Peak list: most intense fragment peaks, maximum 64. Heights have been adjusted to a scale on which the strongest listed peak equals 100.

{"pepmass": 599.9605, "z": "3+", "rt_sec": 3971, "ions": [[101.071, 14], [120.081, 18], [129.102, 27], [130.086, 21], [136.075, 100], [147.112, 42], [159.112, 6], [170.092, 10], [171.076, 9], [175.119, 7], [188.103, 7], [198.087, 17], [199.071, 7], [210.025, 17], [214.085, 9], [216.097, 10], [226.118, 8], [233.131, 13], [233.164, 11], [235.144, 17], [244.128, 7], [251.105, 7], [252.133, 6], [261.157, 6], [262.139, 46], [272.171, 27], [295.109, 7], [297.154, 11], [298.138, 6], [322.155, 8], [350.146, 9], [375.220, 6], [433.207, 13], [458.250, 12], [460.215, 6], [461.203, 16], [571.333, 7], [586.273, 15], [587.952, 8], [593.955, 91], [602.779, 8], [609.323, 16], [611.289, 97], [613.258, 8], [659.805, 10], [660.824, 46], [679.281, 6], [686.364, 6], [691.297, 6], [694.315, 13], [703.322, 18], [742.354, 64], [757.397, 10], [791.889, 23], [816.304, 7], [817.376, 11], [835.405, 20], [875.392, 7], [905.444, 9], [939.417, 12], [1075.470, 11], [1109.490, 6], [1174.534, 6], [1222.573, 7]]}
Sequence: QSVYVPRDEDFSIDK
ID confidence: confident
PTMs: none | Monoisotopic mass: 1796.8581 Da | Precursor mass error: +0.9 ppm | Protein: Lipoxygenase (AXG93_2507s1220, A0A176W5K5)
Ions assigned: 147.11 y1, 262.14 y2, 375.22 y3, 609.32 y5, 611.29 y10 2+, 660.82 y11 2+, 742.35 y12 2+, 791.89 y13 2+, 835.41 y14 2+, 216.10 b2, 129.10 y1-H2O, 130.09 y1-NH3, 244.13 y2-H2O, 602.78 y10-NH3 2+, 198.09 b2-H2O, 199.07 b2-NH3, 297.15 b3-H2O, 298.14 b3-NH3, 460.22 b4-H2O, 461.20 b4-NH3, 586.27 b10-H2O 2+, 659.81 b11-H2O 2+, 703.32 b12-H2O 2+, 817.38 b14-H2O 2+, 101.07 a1, 188.10 a2, 593.96 prec-H2O 3+, 613.26 int PRDED, 120.08 F immonium, 136.08 Y immonium

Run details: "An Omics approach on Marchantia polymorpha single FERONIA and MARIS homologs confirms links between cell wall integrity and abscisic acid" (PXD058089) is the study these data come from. The sample comes from Marchantia polymorpha. Conditions of this sample: run type: fraction series; material: thallus with rhizoids; pooled conditions: Tak-1, Tak-2, Mpfer-1, Mpmri-1; extract: strong cation exchange fractionation; fraction: SCX fraction 7. Proteins were proteolysed with trypsin. Peptides were fragmented with HCD and the spectra were recorded on Q Exactive Plus.